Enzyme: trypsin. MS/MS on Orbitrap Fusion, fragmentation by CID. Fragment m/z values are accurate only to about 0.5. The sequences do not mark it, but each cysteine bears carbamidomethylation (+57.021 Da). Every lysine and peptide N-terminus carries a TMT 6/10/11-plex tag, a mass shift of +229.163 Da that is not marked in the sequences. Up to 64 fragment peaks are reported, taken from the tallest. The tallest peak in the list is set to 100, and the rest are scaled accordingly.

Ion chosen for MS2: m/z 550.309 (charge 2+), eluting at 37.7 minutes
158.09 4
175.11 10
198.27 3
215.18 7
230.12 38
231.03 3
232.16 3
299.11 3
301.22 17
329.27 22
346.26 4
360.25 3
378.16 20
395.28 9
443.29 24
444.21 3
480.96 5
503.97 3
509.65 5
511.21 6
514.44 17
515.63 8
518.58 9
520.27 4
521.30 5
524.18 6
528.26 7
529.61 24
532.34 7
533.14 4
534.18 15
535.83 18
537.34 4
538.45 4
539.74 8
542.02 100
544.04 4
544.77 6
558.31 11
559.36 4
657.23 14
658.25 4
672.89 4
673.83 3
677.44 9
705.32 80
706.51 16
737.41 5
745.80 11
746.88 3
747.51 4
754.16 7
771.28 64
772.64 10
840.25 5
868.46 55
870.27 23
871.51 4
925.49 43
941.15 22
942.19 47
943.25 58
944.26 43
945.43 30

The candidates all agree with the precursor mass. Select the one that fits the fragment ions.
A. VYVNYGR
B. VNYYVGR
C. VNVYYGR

(C)
Matched b and y ion counts: 9 for A, 8 for B and 12 for C.

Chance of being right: 99%
Peak labels: 158.09 (y1-NH3+) | 175.11 (y1+) | 215.18 (y2-NH3+) | 232.16 (y2+) | 301.22 (a1+) | 329.27 (b1+) | 378.16 (y3-NH3+) | 395.28 (y3+) | 443.29 (b2+) | 444.21 (b2+ M+1) | 514.44 (a3+) | 524.18 (b3-H2O+) | 558.31 (y4+) | 559.36 (y4+ M+1) | 657.23 (y5+) | 658.25 (y5+ M+1) | 677.44 (a4+) | 705.32 (b4+) | 706.51 (b4+ M+1) | 771.28 (y6+) | 868.46 (b5+) | 925.49 (b6+)